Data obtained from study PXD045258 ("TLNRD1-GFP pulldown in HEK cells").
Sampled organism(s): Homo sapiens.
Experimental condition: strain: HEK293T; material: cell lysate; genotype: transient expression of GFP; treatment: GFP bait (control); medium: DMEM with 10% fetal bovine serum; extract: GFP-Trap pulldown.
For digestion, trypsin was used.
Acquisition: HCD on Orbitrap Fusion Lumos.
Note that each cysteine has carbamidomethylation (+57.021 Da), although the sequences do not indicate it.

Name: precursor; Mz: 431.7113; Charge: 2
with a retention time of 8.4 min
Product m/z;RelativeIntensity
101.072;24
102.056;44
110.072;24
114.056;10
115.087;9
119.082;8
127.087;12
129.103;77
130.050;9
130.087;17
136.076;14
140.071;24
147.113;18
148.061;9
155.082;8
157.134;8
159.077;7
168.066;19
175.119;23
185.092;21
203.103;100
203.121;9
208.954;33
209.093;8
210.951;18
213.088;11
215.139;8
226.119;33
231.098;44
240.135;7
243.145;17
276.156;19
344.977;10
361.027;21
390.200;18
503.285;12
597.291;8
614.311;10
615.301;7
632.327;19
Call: TELENEK
ID confidence: probable
PTMs: none; Monoisotopic mass: 861.4080 Da; Precursor mass error: +0.1 ppm; Share of listed intensity explained: 48%; Bond coverage: 4 of 6; From protein: Synaptonemal complex protein 1 (SYCP1, Q15431); Taxon: Homo sapiens; Measured neutral mass: 861.408 Da; Residues the ladder does not order: T1-E2, L3-E4
Ions assigned: 147.11 -> y_1, 276.16 -> y_2, 390.20 -> y_3, 632.33 -> y_5, 231.10 -> b_2, 129.10 -> y_1-H2O, 130.09 -> y_1-NH3, 614.31 -> y_5-H2O, 615.30 -> y_5-NH3, 213.09 -> b_2-H2O, 203.10 -> a_2, 102.06 -> E immonium